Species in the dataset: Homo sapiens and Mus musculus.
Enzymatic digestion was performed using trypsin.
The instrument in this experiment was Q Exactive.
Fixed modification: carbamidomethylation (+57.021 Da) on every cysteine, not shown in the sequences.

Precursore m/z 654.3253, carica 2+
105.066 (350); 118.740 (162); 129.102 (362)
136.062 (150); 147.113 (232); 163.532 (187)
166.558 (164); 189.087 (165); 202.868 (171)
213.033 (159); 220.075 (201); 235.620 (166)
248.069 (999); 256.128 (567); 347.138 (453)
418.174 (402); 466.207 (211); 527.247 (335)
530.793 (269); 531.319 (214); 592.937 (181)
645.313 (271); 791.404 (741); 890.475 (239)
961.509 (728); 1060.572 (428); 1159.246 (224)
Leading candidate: SCVAVMEGKQAK 99%
Calculated mass: 1306.6373 Da
Observed mass: 1306.636 Da
Cleavage: one end was not made by the enzyme
Fragment annotation: 129.102 y1-H2O | 147.113 y1 | 220.075 a2 | 248.069 b2 | 347.138 b3 | 418.174 b4 | 530.793 y10++ | 531.319 y5 | 645.313 precursor-H2O++ | 791.404 y7 | 890.475 y8 | 961.509 y9 | 1060.572 y10